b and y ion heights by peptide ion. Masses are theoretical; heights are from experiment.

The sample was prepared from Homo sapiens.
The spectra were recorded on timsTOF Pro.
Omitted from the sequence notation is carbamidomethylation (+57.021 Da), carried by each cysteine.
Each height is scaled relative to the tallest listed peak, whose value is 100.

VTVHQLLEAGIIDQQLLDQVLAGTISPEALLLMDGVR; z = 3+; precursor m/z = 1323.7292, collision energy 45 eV
mass=678.393;height=55 b(6)
mass=690.360;height=58 y(6)
mass=916.528;height=31 y(8)
mass=1107.610;height=62 b(20)++
mass=1161.663;height=100 b(11)

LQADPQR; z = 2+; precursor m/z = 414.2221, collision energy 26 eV
mass=303.178;height=40 y(2)
mass=313.187;height=27 b(3)
mass=400.230;height=62 y(3)
mass=515.257;height=28 y(4)
mass=525.267;height=100 b(5)
mass=586.294;height=50 y(5)
mass=653.325;height=35 b(6)
mass=714.353;height=41 y(6)

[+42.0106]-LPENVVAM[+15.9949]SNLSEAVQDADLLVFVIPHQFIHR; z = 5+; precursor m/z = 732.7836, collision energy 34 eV
mass=572.330;height=75 y(4)
mass=573.830;height=68 y(9)++
mass=647.364;height=100 y(10)++
mass=696.899;height=65 y(11)++
mass=700.389;height=57 y(5)
mass=934.501;height=40 y(7)
mass=1047.585;height=7 y(8)
mass=1146.653;height=43 y(9)
mass=1293.721;height=39 y(10)

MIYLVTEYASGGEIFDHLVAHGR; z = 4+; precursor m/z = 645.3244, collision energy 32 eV
mass=440.236;height=88 y(4)
mass=526.275;height=74 y(9)++
mass=539.305;height=53 y(5)
mass=620.348;height=28 b(5)
mass=647.339;height=82 y(11)++
mass=652.389;height=24 y(6)
mass=704.360;height=83 y(13)++
mass=721.395;height=28 b(6)
mass=747.876;height=63 y(14)++
mass=783.395;height=77 y(15)++
mass=789.448;height=43 y(7)
mass=850.438;height=100 b(7)
mass=904.475;height=62 y(8)

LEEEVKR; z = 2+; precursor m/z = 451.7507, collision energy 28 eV
mass=303.214;height=31 y(2)
mass=402.282;height=100 y(3)
mass=531.325;height=33 y(4)
mass=660.367;height=39 y(5)
mass=789.410;height=90 y(6)

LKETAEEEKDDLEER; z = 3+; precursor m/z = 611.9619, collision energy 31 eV
mass=304.162;height=53 y(2)
mass=433.204;height=51 y(3)
mass=546.288;height=33 y(4)
mass=581.765;height=54 y(9)++
mass=661.315;height=15 y(5)
mass=672.356;height=48 b(6)
mass=732.328;height=31 y(12)++
mass=776.342;height=36 y(6)
mass=796.850;height=100 y(13)++
mass=904.437;height=30 y(7)
mass=930.441;height=30 b(8)
mass=1033.480;height=41 y(8)
mass=1162.522;height=34 y(9)

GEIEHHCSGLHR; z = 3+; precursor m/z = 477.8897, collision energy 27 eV
mass=432.177;height=100 b(7)++
mass=482.283;height=61 y(4)
mass=502.236;height=82 y(8)++
mass=566.757;height=48 y(9)++
mass=569.315;height=82 y(5)
mass=623.299;height=31 y(10)++
mass=629.275;height=59 b(11)++
mass=729.346;height=81 y(6)
mass=866.405;height=61 y(7)
mass=1007.400;height=23 b(9)